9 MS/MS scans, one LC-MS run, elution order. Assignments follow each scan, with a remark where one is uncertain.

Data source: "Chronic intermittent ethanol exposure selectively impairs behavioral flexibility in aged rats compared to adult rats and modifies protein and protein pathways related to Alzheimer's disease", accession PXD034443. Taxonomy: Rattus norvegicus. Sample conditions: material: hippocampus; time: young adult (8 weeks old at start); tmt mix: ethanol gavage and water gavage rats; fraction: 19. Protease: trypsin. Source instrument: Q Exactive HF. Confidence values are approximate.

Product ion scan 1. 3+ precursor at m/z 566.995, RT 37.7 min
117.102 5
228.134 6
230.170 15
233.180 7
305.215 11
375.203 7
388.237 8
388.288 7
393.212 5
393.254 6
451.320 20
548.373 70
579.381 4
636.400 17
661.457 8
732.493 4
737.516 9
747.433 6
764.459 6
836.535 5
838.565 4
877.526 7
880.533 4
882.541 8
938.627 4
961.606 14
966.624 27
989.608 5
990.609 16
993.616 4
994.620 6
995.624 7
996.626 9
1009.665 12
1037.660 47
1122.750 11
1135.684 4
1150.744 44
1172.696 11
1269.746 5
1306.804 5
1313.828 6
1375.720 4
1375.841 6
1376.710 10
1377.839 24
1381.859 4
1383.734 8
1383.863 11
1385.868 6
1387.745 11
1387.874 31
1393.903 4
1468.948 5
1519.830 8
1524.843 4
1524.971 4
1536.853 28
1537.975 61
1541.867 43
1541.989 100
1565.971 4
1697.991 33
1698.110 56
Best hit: VQTTPPPTIQGQK[TMTpro] [good, 90%]
PTMs: a TMTpro tag on K13
Theoretical neutral mass: 1697.9637 Da
Intensity explained: 9%
Observed mass: 1697.963 Da
Stretches of unproven order: V1-Q2, P6-I9
What each peak is: b2 = 228.134, intact tag = 305.215, y1 = 451.320, y2 = 579.381, y3 = 636.400, y4-NH3 = 747.433, y4 = 764.459, y8 = 1172.696, y9 = 1269.746

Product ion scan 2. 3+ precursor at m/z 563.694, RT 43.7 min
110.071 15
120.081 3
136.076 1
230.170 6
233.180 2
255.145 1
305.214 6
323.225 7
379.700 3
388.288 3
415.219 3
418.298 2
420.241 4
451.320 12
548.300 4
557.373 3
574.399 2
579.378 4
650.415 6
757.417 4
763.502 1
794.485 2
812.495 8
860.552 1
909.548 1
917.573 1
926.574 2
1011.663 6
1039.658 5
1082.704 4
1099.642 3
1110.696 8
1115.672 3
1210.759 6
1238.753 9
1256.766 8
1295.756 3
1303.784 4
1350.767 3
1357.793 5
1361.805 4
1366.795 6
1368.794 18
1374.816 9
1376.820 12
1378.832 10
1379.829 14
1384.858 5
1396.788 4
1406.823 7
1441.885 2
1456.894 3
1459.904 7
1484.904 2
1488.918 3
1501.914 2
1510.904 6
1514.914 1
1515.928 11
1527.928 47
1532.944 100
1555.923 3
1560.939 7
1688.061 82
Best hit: [TMTpro]-LRPTGPLAQK[TMTpro] [good, 90%]
PTMs: a TMTpro tag on the N-terminus and a TMTpro tag on K10
Theoretical neutral mass: 1688.0594 Da
Intensity explained: 17%
Protein match: Ubiquitin associated and SH3 domain containing, B (Ubash3b, A0A8I5YC04)
Protein positions: 55-64
Observed mass: 1688.060 Da
Stretches of unproven order: P3-T4
What each peak is: intact tag = 305.214, b1 = 418.298, y1 = 451.320, b2-NH3 = 557.373, b2 = 574.399, y2 = 579.378, y3 = 650.415, y4 = 763.502, b5-NH3 = 812.495, y5 = 860.552, b6-NH3 = 909.548, y6 = 917.573, b6 = 926.574, a7 = 1011.663, b7 = 1039.658, a8 = 1082.704, b8 = 1110.696, y8 = 1115.672, a9 = 1210.759, b9 = 1238.753

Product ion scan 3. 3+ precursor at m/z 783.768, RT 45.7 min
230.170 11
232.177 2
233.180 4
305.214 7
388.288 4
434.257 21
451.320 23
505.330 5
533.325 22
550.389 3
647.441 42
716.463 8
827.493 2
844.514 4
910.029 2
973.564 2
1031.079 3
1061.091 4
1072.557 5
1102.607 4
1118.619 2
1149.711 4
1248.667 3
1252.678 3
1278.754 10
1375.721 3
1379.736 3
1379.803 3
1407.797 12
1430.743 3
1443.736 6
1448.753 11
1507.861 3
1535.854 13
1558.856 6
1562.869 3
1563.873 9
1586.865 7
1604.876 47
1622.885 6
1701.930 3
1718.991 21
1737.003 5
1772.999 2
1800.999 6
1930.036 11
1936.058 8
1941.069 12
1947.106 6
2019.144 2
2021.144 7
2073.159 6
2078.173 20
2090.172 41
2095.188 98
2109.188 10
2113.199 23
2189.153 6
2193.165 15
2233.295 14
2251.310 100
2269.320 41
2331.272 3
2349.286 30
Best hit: [TMTpro]-EVPSK[TMTpro]EEQS[Phospho]PVK[TMTpro] [firm, 99%]
PTMs: a TMTpro tag on the N-terminus, a TMTpro tag on K5, phosphorylation on S9 and a TMTpro tag on K12
Theoretical neutral mass: 2348.2810 Da
Intensity explained: 35%
Protein match: Microtubule-associated protein 1B (Map1b, P15205)
Protein positions: 606-617
Observed mass: 2348.282 Da
Stretches of unproven order: P3-K5
What each peak is: intact tag = 305.214, b1 = 434.257, y1 = 451.320, a2 = 505.330, b2 = 533.325, y2 = 550.389, y3 = 647.441, y4-H3PO4 = 716.463, y5-H3PO4 = 844.514, y6-H3PO4 = 973.564, y7-H3PO4 = 1102.607, b5 = 1149.711, b6 = 1278.754, a7 = 1379.803, b7 = 1407.797, a8 = 1507.861, b8 = 1535.854, b9-H3PO4 = 1604.876, b10-H3PO4 = 1701.930, y10-H3PO4 = 1718.991, b11-H3PO4 = 1800.999, precursor = 2349.286

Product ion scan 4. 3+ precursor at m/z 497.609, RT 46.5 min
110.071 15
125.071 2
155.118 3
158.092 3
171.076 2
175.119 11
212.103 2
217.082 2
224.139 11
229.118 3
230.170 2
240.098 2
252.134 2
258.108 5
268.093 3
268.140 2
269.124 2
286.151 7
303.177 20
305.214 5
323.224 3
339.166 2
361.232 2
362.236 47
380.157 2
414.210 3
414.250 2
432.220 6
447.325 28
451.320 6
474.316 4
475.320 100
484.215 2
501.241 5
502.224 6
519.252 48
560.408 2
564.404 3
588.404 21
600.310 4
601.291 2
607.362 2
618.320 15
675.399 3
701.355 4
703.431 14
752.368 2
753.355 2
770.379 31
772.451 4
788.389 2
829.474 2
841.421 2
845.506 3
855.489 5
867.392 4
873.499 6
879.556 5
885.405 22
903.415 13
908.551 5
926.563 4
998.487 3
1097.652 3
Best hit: [TMTpro]-GIIDST[Dehydrated]VSEQR [fair, 70%]; [TMTpro]-GIIDS[Dehydrated]TVSEQR [speculative, 20%]
Protein match: Plasma membrane calcium-transporting ATPase 1 (Atp2b1, P11505)
Protein positions: 779-789
Observed mass: 1489.805 Da
What each peak is (top candidate): y1-NH3 = 158.092, internal ST[Dehydrated] = 171.076, y1 = 175.119, internal SE = 217.082, internal ID = 229.118, internal EQ-H2O = 240.098, internal EQ = 258.108, y2-NH3 = 286.151, y2 = 303.177, intact tag = 305.214, b1 = 362.236, y3-H2O = 414.210, y3 = 432.220, a2 = 447.325, b2 = 475.320, y4-H2O = 501.241, y4-NH3 = 502.224, y4 = 519.252, a3 = 560.408, b3 = 588.404, y5-H2O = 600.310, y5-NH3 = 601.291, y5 = 618.320, y6 = 701.355, b4 = 703.431, y7-H2O = 770.379, b5-H2O = 772.451, y7 = 788.389, a6 = 845.506, b6-H2O = 855.489, b6 = 873.499, y8-H2O = 885.405, y8 = 903.415, y9-H2O = 998.487

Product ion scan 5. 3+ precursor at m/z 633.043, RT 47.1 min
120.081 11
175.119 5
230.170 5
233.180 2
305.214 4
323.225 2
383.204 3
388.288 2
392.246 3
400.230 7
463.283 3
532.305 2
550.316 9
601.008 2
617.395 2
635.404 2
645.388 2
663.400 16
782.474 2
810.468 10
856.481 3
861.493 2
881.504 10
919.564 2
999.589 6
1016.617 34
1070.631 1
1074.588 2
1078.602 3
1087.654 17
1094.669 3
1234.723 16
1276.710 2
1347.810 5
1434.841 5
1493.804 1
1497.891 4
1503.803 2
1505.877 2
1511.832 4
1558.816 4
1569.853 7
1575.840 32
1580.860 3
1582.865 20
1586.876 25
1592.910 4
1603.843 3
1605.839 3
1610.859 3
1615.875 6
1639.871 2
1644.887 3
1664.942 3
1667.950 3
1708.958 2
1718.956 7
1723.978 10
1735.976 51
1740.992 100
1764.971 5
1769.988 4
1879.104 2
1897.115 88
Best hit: [TMTpro]-SASLFAPSK[TMTpro]PQR [firm, 99%]
PTMs: a TMTpro tag on the N-terminus and a TMTpro tag on K9
Theoretical neutral mass: 1896.1078 Da
Intensity explained: 45%
Observed mass: 1896.107 Da
Stretches of unproven order: S8-K9, P10-Q11
What each peak is: imm(F) = 120.081, y1 = 175.119, intact tag = 305.214, y3-NH3 = 383.204, b1 = 392.246, y3 = 400.230, b2 = 463.283, b3-H2O = 532.305, b3 = 550.316, internal PSK[TMTpro] = 617.395, a4 = 635.404, b4-H2O = 645.388, b4 = 663.400, a5 = 782.474, b5 = 810.468, b6 = 881.504, y5 = 919.564, y6-NH3 = 999.589, y6 = 1016.617, y7-NH3 = 1070.631, y7 = 1087.654, y8 = 1234.723, y9 = 1347.810, y10 = 1434.841, b9 = 1497.891, y11 = 1505.877, precursor = 1897.115

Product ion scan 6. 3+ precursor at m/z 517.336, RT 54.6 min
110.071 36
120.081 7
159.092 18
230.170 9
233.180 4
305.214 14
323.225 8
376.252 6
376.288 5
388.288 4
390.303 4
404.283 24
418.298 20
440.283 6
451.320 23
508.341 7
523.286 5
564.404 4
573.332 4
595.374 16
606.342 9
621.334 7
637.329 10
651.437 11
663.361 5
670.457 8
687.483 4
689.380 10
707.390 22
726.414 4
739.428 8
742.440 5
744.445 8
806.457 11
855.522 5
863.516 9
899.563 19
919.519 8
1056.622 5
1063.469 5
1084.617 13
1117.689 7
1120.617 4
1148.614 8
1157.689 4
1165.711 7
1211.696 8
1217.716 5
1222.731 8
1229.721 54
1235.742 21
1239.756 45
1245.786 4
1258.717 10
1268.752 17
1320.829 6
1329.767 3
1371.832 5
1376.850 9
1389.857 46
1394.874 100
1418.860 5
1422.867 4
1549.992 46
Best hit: [TMTpro]-LLRPN[Deamidated]SLK[TMTpro] [fair, 75%]
Observed mass: 1548.986 Da
What each peak is: intact tag = 305.214, a1 = 390.303, b1 = 418.298, y1 = 451.320, y2 = 564.404, y3 = 651.437, b3-NH3 = 670.457, b3 = 687.483, y5 = 863.516, b5 = 899.563, precursor = 1549.992

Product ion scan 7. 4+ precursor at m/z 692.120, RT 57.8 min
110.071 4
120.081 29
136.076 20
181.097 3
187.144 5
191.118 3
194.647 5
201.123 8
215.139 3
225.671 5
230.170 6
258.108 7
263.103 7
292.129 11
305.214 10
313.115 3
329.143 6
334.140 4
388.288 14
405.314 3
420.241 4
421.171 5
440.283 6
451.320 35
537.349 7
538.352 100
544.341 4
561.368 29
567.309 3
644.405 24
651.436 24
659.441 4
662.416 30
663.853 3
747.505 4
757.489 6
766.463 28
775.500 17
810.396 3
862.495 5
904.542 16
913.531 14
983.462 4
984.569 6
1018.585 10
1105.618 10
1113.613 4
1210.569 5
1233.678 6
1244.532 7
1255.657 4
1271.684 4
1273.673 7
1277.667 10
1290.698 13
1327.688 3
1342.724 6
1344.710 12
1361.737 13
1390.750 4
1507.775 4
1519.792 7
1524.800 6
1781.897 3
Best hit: K[TMTpro]QTIENSQGAYQEAFDISK[TMTpro] [good, 95%]
PTMs: a TMTpro tag on K1 and a TMTpro tag on K19
Theoretical neutral mass: 2764.4529 Da
Intensity explained: 80%
Protein match: 14-3-3 protein theta (Ywhaq, P68255)
Protein positions: 139-157
Observed mass: 2764.451 Da
Stretches of unproven order: K1-Q2
What each peak is: imm(F) = 120.081, imm(Y) = 136.076, internal TI-CO = 187.144, internal IS = 201.123, internal TI = 215.139, internal QE = 258.108, internal FD = 263.103, internal YQ = 292.129, intact tag = 305.214, internal QEA = 329.143, internal AFD = 334.140, a1 = 405.314, internal YQE = 421.171, y1 = 451.320, y2 = 538.352, b2-NH3 = 544.341, b2 = 561.368, b3-H2O = 644.405, y3 = 651.436, b3 = 662.416, a4 = 747.505, b4-H2O = 757.489, y4 = 766.463, b4 = 775.500, b5 = 904.542, y5 = 913.531, y6 = 984.569, b6 = 1018.585, b7 = 1105.618, y7 = 1113.613, b8 = 1233.678, b9-NH3 = 1273.673, b9 = 1290.698, b10-NH3 = 1344.710, b10 = 1361.737, b11-NH3 = 1507.775, b11 = 1524.800, b13 = 1781.897

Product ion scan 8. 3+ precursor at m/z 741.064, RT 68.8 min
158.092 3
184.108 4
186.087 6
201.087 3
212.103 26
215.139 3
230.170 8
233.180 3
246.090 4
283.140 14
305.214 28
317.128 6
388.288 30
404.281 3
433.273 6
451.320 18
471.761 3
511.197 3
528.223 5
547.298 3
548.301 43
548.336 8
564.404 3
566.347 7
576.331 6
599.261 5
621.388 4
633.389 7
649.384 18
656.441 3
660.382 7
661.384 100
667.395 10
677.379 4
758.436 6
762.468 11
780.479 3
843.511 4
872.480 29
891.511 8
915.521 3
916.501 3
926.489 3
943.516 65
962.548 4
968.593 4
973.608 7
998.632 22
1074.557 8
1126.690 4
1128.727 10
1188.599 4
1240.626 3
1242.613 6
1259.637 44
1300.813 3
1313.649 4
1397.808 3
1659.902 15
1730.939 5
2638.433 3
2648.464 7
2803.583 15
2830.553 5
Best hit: unassigned
Observed mass: 2220.170 Da

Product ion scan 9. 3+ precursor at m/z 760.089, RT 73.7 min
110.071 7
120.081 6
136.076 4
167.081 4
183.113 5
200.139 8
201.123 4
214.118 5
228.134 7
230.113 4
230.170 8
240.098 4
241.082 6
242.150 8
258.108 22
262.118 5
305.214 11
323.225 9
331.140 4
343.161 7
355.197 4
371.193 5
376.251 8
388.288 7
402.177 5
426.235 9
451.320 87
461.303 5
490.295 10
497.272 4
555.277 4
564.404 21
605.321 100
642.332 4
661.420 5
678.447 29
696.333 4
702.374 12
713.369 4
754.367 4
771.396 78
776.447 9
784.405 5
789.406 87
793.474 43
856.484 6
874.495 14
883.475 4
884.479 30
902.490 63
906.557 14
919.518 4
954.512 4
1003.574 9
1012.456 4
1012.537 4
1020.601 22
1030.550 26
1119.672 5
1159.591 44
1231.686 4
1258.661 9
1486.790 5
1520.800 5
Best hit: [TMTpro]-ANDPSLQEVNLN[Deamidated]NIK[TMTpro] [firm, 99%]
PTMs: a TMTpro tag on the N-terminus, deamidation on N12 and a TMTpro tag on K15
Theoretical neutral mass: 2277.2462 Da
Intensity explained: 86%
Protein match: Tropomodulin-2 (Tmod2, P70566)
Protein positions: 194-208
Observed mass: 2277.245 Da
Stretches of unproven order: none
What each peak is: internal SL-H2O = 183.113, internal NL-CO = 200.139, internal SL = 201.123, internal VN = 214.118, internal NL = 228.134, internal QE-CO = 230.113, internal QE-H2O = 240.098, internal LQ = 242.150, internal QE = 258.108, intact tag = 305.214, internal EVN = 343.161, internal LQE = 371.193, b1 = 376.251, internal PSLQ = 426.235, y1 = 451.320, b2 = 490.295, internal PSLQE = 555.277, y2 = 564.404, b3 = 605.321, y3-NH3 = 661.420, y3 = 678.447, b4 = 702.374, b5-H2O = 771.396, y4-NH3 = 776.447, b5 = 789.406, y4 = 793.474, a6 = 874.495, b6-H2O = 884.479, b6 = 902.490, y5 = 906.557, y6-NH3 = 1003.574, b7-H2O = 1012.537, y6 = 1020.601, b7 = 1030.550, y7 = 1119.672, b8 = 1159.591, y8-NH3 = 1231.686, b9 = 1258.661